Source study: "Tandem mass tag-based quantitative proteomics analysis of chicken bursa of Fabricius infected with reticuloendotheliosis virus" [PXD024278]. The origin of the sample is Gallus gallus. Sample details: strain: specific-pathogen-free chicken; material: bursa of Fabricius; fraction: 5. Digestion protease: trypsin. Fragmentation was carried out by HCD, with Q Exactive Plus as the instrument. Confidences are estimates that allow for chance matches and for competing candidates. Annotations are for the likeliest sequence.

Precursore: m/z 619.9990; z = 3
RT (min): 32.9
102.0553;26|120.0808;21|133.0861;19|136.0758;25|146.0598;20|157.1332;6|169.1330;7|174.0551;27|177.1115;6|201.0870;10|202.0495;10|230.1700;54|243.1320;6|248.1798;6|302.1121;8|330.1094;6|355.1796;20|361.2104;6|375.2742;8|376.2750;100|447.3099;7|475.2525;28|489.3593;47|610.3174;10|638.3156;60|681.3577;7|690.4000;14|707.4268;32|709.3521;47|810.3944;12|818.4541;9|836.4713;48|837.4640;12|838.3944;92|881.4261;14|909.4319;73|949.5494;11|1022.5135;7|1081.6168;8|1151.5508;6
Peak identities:
376.28,y1 +K(+229.16)
489.36,y2 +L
707.43,y3 +W(+31.99)
836.47,y4 +E
949.55,y5 +I
361.21,b1 +(+229.16)-M
475.25,b2 +N
638.32,b3 +Y
709.35,b4 +A
838.39,b5 +E
909.43,b6 +A
1022.51,b7 +I
1151.55,b8 +E
690.40,y3-NH3
818.45,y4-H2O
610.32,a3
681.36,a4
810.39,a5
201.09,int(AE)
243.13,int(IE)
102.06,immonium E
136.08,immonium Y
230.17,intact tag
Putative peptide: (+229.16)-MNYAEAIEW(+31.99)LK(+229.16)
Certainty: 90%
Mods: a TMT 6/10/11-plex tag on the N-terminus, dioxidation on W9 and a TMT 6/10/11-plex tag on K11 | Elemental formula: C79[13C]8H134N16[15N]2O24S | Monoisotopic mass: 1856.9748 Da | Error: +0.2 ppm | Explained intensity: 78% | Neutral mass: 1856.975 Da | Residues whose order the peaks leave open: none